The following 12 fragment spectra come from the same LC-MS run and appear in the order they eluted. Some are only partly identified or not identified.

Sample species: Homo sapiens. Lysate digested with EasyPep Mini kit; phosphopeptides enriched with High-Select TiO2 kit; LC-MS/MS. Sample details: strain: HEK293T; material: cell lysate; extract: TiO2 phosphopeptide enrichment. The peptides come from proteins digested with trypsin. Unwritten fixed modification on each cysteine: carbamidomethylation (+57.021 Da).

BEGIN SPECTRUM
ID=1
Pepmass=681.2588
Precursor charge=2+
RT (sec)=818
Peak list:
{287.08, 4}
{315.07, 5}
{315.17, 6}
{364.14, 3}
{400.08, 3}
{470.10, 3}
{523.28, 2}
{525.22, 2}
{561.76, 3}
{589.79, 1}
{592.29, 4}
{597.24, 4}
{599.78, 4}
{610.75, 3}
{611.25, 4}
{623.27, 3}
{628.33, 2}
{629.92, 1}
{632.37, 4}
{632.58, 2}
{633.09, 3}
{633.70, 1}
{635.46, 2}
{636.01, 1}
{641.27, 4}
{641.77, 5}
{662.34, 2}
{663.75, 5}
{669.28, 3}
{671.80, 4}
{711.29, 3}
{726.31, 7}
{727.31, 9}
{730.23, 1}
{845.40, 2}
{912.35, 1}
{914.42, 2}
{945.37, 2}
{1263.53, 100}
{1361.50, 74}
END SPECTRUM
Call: AY[Phospho]SSFGGGRGS[Phospho]R [85%]
Molecular formula: C50H78N18O23P2 | Cleavages seen: 3 of 11 | Organism: Homo sapiens | Neutral mass: 1360.503 Da | Order taken from the database: A1-Y2, S3-F5, G7-R12
Ions assigned: {"y6": 669.28, "y7": 726.31, "b2": 315.07, "y7-H3PO4": 628.33, "b9-H2O": 945.37, "a2": 287.08, "parent": 1361.50}

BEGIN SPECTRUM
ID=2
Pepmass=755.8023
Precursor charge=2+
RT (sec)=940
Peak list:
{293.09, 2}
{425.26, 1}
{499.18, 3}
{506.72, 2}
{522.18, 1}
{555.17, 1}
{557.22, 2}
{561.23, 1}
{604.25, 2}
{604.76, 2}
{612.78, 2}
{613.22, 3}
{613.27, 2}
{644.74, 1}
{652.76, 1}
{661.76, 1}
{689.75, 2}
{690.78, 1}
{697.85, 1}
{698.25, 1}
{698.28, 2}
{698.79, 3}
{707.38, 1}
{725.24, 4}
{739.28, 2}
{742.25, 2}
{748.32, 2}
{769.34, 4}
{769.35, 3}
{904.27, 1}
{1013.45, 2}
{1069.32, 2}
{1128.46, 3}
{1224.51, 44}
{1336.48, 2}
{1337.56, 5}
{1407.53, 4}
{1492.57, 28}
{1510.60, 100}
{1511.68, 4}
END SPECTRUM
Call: DGNPDNETY[Phospho]LHR [98%]
Molecular formula: C59H88N19O26P | Cleavages seen: 7 of 11 | Neutral mass: 1509.590 Da | Order taken from the database: G2-N3, P4-D5, T8-Y9, L10-H11
Ions assigned: {"y3": 425.26, "y5": 769.34, "y7(2+)": 506.72, "y9": 1224.51, "y11(2+)": 698.28, "b5": 499.18, "b6": 613.22, "b7": 742.25, "b11": 1336.48, "y9-NH3(2+)": 604.25, "b7-NH3": 725.24, "b9-NH3": 1069.32, "parent": 1510.60, "internal PDNET": 557.22}

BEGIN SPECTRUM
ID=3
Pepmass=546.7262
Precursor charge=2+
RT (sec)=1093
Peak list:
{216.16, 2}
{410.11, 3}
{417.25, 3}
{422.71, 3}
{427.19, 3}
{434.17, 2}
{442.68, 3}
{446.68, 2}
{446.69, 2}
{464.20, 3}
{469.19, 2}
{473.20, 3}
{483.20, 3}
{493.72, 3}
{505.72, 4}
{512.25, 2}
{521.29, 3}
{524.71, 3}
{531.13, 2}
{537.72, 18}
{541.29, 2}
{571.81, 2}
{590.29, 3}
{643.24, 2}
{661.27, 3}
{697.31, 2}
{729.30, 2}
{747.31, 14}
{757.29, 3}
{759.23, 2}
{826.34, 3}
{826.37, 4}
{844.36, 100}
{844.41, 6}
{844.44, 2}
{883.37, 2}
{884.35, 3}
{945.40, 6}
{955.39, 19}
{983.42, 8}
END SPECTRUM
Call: M[Oxidation]TPSY[Phospho]EIR [90%]
Molecular formula: C43H70N11O18PS | Cleavages seen: 4 of 7 | Organism: Homo sapiens | Neutral mass: 1091.438 Da | Order taken from the database: S4-Y5, E6-R8
Ions assigned: {"y3": 417.25, "y5": 747.31, "y6": 844.36, "y7": 945.40, "y7(2+)": 473.20, "y4-NH3": 643.24, "y5-H2O": 729.30, "y6-H2O": 826.34, "y7-H2O(2+)": 464.20, "parent-H2O(2+)": 537.72}

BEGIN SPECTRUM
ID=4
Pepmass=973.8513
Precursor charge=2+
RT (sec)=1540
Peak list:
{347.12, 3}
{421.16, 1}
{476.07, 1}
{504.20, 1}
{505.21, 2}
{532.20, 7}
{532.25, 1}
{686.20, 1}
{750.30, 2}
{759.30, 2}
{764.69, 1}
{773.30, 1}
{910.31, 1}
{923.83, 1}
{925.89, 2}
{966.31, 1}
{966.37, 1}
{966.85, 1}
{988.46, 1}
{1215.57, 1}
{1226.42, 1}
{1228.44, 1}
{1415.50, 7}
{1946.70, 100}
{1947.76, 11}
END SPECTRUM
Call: CWGQPEGPY[Phospho]ACPECR [60%]
Neutral mass: 1945.688 Da
Ions assigned: {"y11": 1415.50, "b2": 347.12, "b4": 532.20, "b10": 1226.42, "a4": 504.20, "parent": 1946.70}

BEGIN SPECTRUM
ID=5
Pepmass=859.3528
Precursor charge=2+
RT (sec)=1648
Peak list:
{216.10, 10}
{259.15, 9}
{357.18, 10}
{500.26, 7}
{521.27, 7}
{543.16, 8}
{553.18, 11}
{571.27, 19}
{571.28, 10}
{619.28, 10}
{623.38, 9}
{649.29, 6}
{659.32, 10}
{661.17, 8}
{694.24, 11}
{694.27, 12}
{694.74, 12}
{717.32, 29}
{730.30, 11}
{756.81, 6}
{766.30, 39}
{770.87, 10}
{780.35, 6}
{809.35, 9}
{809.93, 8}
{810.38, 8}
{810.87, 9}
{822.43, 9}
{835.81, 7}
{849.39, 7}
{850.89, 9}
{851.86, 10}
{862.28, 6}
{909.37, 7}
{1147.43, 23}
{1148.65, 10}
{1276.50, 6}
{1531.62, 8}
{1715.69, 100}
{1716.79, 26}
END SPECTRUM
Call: VSPASES[Phospho]PFSEEESR [45%] / VSPASESPFS[Phospho]EEESR [10%]
Neutral mass: 1716.691 Da
Ions assigned (best match): {"y5": 649.29, "y9": 1147.43, "y13": 1531.62, "y13(2+)": 766.30, "b6": 571.27, "y13-H3PO4(2+)": 717.32}

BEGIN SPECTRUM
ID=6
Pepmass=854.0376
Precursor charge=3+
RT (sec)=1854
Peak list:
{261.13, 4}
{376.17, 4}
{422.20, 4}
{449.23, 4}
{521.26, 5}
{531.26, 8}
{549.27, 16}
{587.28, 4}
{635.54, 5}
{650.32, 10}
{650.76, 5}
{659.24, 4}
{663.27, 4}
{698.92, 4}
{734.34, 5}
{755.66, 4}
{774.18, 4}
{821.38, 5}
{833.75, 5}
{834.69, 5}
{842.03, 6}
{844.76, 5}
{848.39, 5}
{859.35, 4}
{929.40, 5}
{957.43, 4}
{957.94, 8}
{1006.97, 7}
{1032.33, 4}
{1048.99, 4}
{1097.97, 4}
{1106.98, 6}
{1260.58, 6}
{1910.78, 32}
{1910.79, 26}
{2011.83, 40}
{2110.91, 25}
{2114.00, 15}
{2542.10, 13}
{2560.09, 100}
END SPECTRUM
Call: GSGFTVTGGTEELPEEEGGGGS[Phospho]GGRR [55%]
Neutral mass: 2559.091 Da
Ions assigned: {"y19": 1910.79, "y20": 2011.83, "y21": 2110.91, "b6": 549.27, "b7": 650.32, "y20-H3PO4(2+)": 957.43, "y21-H3PO4(2+)": 1006.97, "y22-NH3(2+)": 1097.97, "b6-H2O": 531.26, "parent-H3PO4(3+)": 821.38, "parent": 2560.09}

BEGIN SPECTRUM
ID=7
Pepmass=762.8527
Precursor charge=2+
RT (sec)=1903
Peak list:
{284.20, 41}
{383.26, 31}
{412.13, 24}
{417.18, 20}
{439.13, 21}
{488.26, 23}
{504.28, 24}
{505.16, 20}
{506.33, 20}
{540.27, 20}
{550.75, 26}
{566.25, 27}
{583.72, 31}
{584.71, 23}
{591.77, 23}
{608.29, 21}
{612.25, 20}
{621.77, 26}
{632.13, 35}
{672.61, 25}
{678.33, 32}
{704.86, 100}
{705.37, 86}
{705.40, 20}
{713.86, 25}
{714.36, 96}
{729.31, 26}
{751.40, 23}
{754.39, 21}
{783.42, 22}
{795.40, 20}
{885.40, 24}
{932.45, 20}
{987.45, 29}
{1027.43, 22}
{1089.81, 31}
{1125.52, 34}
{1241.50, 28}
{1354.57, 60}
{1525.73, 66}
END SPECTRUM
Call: GLIVY[Phospho]CVTS[Phospho]PKK [80%] / GLIVY[Phospho]CVT[Phospho]SPKK [5%]
Organism: Homo sapiens | Neutral mass: 1523.691 Da
Ions assigned (best match): {"y9": 1241.50, "y10": 1354.57, "b3": 284.20, "b4": 383.26, "b7": 885.40, "y9-H2O(2+)": 612.25, "b5-H2O": 608.29, "parent-H3PO4(2+)": 713.86}

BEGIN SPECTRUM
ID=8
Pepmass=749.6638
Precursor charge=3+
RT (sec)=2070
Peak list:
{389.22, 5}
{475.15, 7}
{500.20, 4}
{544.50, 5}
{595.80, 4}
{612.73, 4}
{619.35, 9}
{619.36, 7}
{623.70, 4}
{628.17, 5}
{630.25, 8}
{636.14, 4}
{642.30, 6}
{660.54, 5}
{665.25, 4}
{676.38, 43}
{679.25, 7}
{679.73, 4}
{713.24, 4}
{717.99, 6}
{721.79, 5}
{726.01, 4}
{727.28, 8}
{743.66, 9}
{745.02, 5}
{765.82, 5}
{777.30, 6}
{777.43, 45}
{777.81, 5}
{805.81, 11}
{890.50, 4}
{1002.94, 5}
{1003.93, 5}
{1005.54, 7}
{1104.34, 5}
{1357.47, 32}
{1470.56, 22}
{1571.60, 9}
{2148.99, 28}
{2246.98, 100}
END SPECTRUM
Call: IEEDRCSNS[Phospho]ADITGPSFIR [50%] / IEEDRCS[Phospho]NSADITGPSFIR [40%]
Organism: Homo sapiens | Neutral mass: 2245.970 Da
Ions assigned (best match): {"y5": 619.36, "y6": 676.38, "y7": 777.43, "y7(2+)": 389.22, "y8": 890.50, "y9": 1005.54, "y17(2+)": 1002.94, "b11": 1357.47, "b11(2+)": 679.25, "b12": 1470.56, "b13": 1571.60, "b10-H2O(2+)": 612.73, "b11-H3PO4(2+)": 630.25, "b12-NH3(2+)": 727.28, "b13-H2O(2+)": 777.30, "b14-H3PO4(2+)": 765.82, "b14-H2O(2+)": 805.81, "parent-H2O(3+)": 743.66, "parent": 2246.98}

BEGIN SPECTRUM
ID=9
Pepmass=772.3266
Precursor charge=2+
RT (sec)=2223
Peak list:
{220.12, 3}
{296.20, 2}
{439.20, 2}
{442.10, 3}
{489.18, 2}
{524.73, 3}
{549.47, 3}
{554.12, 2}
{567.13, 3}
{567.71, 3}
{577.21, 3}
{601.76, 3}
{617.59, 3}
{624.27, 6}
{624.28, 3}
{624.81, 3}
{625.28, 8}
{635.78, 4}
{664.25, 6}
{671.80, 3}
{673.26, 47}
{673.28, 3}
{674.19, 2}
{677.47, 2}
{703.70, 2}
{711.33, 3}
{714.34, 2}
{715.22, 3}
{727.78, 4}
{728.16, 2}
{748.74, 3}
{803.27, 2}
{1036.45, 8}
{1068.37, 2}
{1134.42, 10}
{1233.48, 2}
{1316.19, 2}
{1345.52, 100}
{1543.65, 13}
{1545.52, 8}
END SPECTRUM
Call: VVPNPFSES[Phospho]GGDMK [85%]
Molecular formula: C63H99N16O25PS | Cleavages seen: 4 of 13 | Organism: Homo sapiens | Neutral mass: 1542.639 Da | Order taken from the database: P5-S7, E8-K14
Ions assigned: {"y7": 803.27, "y10": 1134.42, "y10(2+)": 567.71, "y12": 1345.52, "y12(2+)": 673.26, "b3": 296.20, "y10-H3PO4": 1036.45, "y12-H3PO4(2+)": 624.27, "y12-H2O(2+)": 664.25, "parent": 1543.65}

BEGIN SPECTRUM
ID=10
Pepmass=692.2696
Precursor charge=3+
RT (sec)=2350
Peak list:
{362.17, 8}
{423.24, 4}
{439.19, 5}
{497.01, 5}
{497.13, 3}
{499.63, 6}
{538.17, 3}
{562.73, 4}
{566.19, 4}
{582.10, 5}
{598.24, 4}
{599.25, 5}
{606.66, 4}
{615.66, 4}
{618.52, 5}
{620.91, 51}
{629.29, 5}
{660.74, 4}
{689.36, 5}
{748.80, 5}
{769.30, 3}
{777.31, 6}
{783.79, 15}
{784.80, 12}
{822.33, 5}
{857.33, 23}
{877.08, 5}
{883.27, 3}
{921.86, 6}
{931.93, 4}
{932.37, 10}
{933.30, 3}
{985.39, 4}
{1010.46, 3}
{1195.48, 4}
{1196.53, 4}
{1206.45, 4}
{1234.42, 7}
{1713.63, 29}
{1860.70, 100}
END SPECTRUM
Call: DVFFY[Phospho]QADDEHY[Phospho]IPR [90%]
Molecular formula: C89H121N21O33P2 | Cleavages seen: 5 of 14 | Neutral mass: 2073.787 Da | Order taken from the database: D1-V2, Y5-Q6, D8-R15
Ions assigned: {"y8(2+)": 562.73, "y9": 1195.48, "y9(2+)": 598.24, "y11(2+)": 783.79, "y12": 1713.63, "y12(2+)": 857.33, "y13": 1860.70, "y13(3+)": 620.91, "b3": 362.17, "y13-H2O(2+)": 921.86, "internal FFY[Phospho]": 538.17}

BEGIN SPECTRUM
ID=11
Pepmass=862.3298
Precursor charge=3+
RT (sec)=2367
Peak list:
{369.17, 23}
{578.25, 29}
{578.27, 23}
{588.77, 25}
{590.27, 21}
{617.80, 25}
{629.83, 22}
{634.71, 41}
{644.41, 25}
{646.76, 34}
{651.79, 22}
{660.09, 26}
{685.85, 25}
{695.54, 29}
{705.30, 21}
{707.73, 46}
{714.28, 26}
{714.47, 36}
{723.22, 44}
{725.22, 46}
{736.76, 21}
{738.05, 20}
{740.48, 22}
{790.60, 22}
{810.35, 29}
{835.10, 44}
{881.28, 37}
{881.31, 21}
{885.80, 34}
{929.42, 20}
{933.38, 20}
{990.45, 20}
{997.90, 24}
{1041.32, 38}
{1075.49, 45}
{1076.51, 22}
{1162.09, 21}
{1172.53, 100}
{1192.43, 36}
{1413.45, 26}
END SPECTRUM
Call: NSFY[Phospho]MGTCQDEPEQLDDWNR [90%]
Molecular formula: C105H150N29O42PS2 | Cleavages seen: 7 of 19 | Organism: Homo sapiens | Neutral mass: 2583.968 Da | Order taken from the database: N1-M5, G6-T7, Q9-E11, E13-L15, D17-R20
Ions assigned: {"y4": 590.27, "y5": 705.30, "y8": 1075.49, "y9": 1172.53, "b5": 723.22, "b7": 881.28, "b8": 1041.32, "b11": 1413.45, "y7-NH3": 929.42, "y9-NH3(2+)": 578.25}

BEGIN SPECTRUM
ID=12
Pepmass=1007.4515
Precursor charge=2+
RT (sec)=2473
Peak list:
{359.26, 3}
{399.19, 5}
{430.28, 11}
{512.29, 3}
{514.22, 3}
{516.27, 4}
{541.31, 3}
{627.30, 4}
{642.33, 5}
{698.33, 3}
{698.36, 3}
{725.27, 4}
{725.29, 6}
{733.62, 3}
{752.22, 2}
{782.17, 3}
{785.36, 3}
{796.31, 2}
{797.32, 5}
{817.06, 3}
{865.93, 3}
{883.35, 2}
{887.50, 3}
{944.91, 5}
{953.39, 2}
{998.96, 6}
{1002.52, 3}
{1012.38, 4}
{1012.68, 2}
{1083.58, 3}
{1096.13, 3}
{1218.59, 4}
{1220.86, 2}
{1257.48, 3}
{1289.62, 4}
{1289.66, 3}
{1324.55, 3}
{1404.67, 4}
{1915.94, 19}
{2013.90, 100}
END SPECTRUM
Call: S[Phospho]ESLIDASEDSQLEAAIR [55%] / SES[Phospho]LIDASEDSQLEAAIR [35%]
Organism: Homo sapiens | Neutral mass: 2012.888 Da
Ions assigned (best match): {"y4": 430.28, "y8": 887.50, "y9": 1002.52, "y11": 1218.59, "y12": 1289.62, "y13": 1404.67, "b6": 725.27, "b7": 796.31, "b8": 883.35, "b9": 1012.38, "y5-H2O": 541.31, "b4-H3PO4": 399.19, "b6-H3PO4": 627.30, "b7-H3PO4": 698.33, "b8-H3PO4": 785.36, "parent-NH3(2+)": 998.96, "parent": 2013.90}